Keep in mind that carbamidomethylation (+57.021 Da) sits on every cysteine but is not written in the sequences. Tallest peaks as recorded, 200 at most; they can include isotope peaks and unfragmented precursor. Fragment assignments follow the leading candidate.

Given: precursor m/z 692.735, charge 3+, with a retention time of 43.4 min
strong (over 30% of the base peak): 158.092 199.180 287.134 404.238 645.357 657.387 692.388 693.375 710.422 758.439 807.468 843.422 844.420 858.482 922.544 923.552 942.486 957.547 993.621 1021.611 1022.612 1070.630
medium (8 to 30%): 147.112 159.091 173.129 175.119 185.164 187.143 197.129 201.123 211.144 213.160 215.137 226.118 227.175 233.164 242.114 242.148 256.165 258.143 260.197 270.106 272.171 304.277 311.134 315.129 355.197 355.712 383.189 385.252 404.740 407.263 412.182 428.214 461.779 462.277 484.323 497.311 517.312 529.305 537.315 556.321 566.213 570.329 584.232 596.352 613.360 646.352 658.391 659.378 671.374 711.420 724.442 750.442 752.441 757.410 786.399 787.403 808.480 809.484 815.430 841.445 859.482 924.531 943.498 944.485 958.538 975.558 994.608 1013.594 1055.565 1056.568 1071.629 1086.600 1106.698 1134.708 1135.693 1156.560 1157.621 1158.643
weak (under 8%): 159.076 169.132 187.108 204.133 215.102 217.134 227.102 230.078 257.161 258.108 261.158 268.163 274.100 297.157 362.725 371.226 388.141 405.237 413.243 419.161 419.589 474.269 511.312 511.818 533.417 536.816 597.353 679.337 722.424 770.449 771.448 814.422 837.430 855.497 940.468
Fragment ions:
y(1)+	147.11
b(2)+	159.08
y(3)++	204.13
y(2)+	260.20
int. GDT	274.10
b(4)-NH3+	383.19
y(3)+	407.26
b(9)++	461.78
b(9)++ M+1	462.28
b(10)++	511.31
b(10)++ M+1	511.82
b(5)+	556.32
y(4)+	570.33
y(5)+	671.37
a(7)+	724.44
b(7)+	752.44
y(6)+	786.40
y(6)+ M+1	787.40
y(7)+	843.42
y(7)+ M+1	844.42
b(9)+	922.54
b(9)+ M+1	923.55
y(8)+	942.49
y(8)+ M+1	943.50
a(10)+	993.62
b(10)+	1021.61
b(10)+ M+1	1022.61
y(9)+	1055.57
y(9)+ M+1	1056.57
a(11)+	1106.70
b(11)+	1134.71
What it could be:
* SALQRPVLGVLVGDTYFIK 0.98
Modified residues: none
Formula: C97H158N24O26
Calculated mass: 2075.1779 Da
Explained intensity: 32%
Cleavages seen: 13 of 18
From protein: K Homology domain-containing protein (TGGT1_209210, S7UJE4)
Residues: 173-191
Taxon: Toxoplasma gondii
Precursor neutral mass: 2075.183 Da
Stretches of unproven order: S1-A2, L3-R5, P6-V7, L8-G9

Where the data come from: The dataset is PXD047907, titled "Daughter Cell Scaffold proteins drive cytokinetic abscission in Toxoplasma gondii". The sample originates from Toxoplasma gondii GT1. Sample details: material: tachyzoites. The enzyme used for digestion was trypsin. These spectra were measured on Q Exactive.